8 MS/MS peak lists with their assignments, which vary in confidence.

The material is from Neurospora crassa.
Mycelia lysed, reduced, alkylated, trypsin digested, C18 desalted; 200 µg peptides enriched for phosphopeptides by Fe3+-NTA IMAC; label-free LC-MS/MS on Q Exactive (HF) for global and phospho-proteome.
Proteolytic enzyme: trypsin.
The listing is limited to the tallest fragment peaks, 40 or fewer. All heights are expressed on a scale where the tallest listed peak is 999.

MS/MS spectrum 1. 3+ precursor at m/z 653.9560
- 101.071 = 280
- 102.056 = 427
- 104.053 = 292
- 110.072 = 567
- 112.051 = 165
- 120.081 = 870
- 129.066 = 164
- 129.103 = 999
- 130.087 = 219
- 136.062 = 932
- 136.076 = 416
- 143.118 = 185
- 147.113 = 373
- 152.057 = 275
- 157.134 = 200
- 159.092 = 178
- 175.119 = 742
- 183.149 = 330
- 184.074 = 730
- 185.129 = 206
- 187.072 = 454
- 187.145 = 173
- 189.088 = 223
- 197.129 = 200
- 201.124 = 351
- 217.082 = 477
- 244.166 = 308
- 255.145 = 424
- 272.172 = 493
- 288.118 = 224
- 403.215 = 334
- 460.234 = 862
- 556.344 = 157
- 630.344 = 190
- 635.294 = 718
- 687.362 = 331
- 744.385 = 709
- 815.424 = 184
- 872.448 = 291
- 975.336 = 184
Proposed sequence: TESFDS[Phospho]LDLGAGGGIGMPR, 40%; alternatively TES[Phospho]FDSLDLGAGGGIGMPR, 35%; alternatively T[Phospho]ESFDSLDLGAGGGIGMPR, 20%
Ions assigned, assuming the first:
  175.119 y_1
  272.172 y_2
  403.215 y_3
  460.234 y_4
  630.344 y_6
  687.362 y_7
  744.385 y_8
  815.424 y_9
  872.448 y_10
  975.336 b_8
  255.145 y_2-17
  102.056 imm(E)
  104.053 imm(M)
  120.081 imm(F)

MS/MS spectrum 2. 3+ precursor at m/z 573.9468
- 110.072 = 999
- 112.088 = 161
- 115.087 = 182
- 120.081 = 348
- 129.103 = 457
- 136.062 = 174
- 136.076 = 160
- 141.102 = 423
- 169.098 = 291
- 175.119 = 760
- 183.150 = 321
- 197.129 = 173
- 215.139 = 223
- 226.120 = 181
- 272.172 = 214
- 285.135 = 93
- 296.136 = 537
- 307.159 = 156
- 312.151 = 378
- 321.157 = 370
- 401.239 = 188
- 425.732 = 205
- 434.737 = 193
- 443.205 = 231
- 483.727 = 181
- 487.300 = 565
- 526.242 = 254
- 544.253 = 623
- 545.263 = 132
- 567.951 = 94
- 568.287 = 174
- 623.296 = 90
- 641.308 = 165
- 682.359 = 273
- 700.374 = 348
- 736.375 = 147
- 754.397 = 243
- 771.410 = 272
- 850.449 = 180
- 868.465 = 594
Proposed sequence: TGHFTPIPAGSS[Phospho]PSKR, 85%; alternatively TGHFTPIPAGS[Phospho]SPSKR, 15%
Ions assigned, assuming the first:
  175.119 y_1
  487.300 y_4
  483.727 y_9^2
  296.136 b_3
  443.205 b_4
  544.253 b_5
  641.308 b_6
  321.157 b_6^2
  754.397 b_7
  700.374 y_7-98
  771.410 y_8-98
  868.465 y_9-98
  434.737 y_9-98^2
  526.242 b_5-18
  623.296 b_6-18
  312.151 b_6-18^2
  736.375 b_7-18
  568.287 b_12-98^2
  141.102 int(PA-28)
  169.098 int(PA)
  226.120 int(PAG)
  285.135 int(HF)
  110.072 imm(H)
  112.088 imm(R-17)
  120.081 imm(F)

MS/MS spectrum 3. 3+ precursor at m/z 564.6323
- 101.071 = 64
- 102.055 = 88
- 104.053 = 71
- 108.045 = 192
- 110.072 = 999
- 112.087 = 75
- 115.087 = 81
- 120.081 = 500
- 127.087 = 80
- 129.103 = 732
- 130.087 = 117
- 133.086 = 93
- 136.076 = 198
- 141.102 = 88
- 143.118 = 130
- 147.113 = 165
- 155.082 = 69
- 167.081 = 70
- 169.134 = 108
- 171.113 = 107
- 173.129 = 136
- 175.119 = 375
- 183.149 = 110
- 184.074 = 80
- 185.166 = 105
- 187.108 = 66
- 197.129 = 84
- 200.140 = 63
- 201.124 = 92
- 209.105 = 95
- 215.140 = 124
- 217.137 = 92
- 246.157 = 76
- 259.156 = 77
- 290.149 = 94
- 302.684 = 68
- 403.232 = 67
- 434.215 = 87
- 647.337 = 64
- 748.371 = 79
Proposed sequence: IMKEEIFGPVC[Carbamidomethyl]AVAK, 60%; alternatively FERSRGHALWYAAK, 5%
Ions assigned, assuming the first:
  147.113 y_1
  129.103 y_1-18
  130.087 y_1-17
  200.140 y_2-18
  201.124 y_2-17
  217.137 a_2
  102.055 imm(E)
  104.053 imm(M)
  120.081 imm(F)

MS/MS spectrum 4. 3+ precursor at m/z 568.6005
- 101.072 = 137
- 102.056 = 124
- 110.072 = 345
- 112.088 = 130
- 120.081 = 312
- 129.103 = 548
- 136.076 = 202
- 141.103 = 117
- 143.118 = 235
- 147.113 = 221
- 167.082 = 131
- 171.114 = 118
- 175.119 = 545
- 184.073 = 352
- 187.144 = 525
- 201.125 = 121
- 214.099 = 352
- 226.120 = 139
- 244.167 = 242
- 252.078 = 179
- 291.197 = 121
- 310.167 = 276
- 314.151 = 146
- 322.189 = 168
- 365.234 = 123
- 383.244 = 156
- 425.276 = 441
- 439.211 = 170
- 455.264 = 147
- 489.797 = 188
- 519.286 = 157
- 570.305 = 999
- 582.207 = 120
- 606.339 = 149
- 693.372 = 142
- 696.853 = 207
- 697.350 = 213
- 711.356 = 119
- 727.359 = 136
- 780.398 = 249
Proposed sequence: RGS[Phospho]SNVSGVSSGFLNR, 50%; alternatively RGSS[Phospho]NVSGVSSGFLNR, 35%
Ions assigned, assuming the first:
  175.119 y_1
  606.339 y_5
  693.372 y_6
  780.398 y_7
  582.207 b_5
  696.853 y_14-98^2
  727.359 b_8-98
  112.088 imm(R-17)
  120.081 imm(F)
  697.350 y_14-98^2 13C

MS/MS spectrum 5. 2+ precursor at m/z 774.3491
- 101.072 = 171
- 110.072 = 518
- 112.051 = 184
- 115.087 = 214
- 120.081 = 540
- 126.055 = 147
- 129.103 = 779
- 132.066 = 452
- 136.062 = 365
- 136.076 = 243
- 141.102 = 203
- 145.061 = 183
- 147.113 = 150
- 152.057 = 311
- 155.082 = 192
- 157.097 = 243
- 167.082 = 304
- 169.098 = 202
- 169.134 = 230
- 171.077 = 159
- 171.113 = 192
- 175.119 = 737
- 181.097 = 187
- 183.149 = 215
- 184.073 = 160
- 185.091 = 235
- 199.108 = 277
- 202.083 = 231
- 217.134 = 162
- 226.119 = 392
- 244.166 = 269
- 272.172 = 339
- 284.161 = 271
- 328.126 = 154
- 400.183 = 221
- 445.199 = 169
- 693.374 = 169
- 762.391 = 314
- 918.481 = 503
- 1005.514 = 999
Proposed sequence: GSSNVSGVS[Phospho]SGFLNR, 85%
Ions assigned:
  175.119 y_1
  693.374 y_6
  145.061 b_2
  445.199 b_5
  762.391 y_7-98
  918.481 y_9-98
  1005.514 y_10-98
  328.126 b_4-18
  120.081 imm(F)

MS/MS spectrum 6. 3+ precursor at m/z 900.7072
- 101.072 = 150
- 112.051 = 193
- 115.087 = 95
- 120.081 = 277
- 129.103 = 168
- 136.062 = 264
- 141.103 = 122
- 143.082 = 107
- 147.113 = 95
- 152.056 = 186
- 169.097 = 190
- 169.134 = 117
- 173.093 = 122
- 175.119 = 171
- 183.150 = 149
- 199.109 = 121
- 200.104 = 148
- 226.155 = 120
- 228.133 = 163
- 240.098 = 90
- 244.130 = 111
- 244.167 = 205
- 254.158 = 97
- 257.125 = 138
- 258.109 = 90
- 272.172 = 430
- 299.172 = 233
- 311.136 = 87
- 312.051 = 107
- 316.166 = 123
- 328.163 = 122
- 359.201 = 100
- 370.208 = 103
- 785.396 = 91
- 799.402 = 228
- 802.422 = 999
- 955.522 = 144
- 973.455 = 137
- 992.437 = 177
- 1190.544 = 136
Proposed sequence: no confident match

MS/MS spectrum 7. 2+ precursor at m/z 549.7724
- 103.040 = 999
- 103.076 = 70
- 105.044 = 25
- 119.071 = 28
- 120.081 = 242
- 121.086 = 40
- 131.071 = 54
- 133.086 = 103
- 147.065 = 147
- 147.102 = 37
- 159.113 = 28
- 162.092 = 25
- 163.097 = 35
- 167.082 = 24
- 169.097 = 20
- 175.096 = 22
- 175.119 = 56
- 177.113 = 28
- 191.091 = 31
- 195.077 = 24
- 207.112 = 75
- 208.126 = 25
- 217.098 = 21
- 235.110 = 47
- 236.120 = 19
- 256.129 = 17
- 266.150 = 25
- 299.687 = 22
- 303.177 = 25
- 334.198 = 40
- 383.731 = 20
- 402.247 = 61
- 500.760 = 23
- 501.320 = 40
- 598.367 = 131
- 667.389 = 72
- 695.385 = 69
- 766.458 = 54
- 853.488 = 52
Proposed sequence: FSVS[Phospho]PVVQR, 99%
Ions assigned:
  175.119 y_1
  303.177 y_2
  402.247 y_3
  501.320 y_4
  598.367 y_5
  299.687 y_5^2
  235.110 b_2
  667.389 y_6-98
  334.198 y_6-98^2
  766.458 y_7-98
  383.731 y_7-98^2
  853.488 y_8-98
  217.098 b_2-18
  207.112 a_2
  120.081 imm(F)
  121.086 imm(F) 13C

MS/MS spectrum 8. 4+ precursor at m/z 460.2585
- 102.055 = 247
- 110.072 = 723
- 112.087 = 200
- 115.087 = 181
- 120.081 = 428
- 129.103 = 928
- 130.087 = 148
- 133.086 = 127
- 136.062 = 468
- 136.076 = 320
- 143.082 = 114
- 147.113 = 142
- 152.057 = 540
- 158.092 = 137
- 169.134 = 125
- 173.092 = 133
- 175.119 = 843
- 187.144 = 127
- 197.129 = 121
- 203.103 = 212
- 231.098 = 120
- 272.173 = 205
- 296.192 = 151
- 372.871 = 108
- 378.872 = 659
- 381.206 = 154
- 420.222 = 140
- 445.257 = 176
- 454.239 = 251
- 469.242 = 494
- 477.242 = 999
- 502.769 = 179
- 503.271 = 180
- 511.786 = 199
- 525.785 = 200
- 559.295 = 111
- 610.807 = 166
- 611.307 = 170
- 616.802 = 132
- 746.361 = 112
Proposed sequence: IDKSQVHEIVLVGGSTR, 90%
Ions assigned:
  175.119 y_1
  420.222 y_4
  477.242 y_5
  469.242 b_8^2
  525.785 b_9^2
  158.092 y_1-17
  102.055 imm(E)
  110.072 imm(H)
  112.087 imm(R-17)